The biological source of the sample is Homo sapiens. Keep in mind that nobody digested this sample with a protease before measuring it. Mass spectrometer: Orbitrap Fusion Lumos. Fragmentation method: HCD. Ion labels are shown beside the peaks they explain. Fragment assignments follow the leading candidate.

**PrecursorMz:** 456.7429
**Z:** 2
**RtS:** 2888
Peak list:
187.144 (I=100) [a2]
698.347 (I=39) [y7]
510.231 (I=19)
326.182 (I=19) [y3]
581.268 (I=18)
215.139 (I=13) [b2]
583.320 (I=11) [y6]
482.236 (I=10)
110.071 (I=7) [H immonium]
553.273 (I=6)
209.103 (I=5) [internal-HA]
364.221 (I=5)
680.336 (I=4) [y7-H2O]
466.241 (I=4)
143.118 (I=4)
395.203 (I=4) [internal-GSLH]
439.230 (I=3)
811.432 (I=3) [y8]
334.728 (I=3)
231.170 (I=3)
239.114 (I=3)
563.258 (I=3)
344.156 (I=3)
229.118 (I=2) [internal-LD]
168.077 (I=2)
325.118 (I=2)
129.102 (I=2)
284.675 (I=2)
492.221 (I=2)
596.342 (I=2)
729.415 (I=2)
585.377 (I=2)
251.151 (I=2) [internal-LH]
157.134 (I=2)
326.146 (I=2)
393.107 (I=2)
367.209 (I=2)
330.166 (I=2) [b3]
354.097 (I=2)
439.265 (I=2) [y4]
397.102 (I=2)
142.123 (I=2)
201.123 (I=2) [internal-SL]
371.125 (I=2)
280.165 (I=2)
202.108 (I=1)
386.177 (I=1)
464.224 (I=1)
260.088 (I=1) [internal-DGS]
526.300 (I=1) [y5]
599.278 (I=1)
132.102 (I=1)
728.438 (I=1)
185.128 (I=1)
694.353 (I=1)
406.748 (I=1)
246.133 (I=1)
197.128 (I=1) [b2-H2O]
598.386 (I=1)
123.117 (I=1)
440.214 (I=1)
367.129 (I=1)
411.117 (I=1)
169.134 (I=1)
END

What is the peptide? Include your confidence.
TLDGSLHAV
Confidence: 0.99
Could also be: none found

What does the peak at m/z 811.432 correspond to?
Identity of m/z 811.432: y8 - the last 8 residues (LDGSLHAV), charge 1+.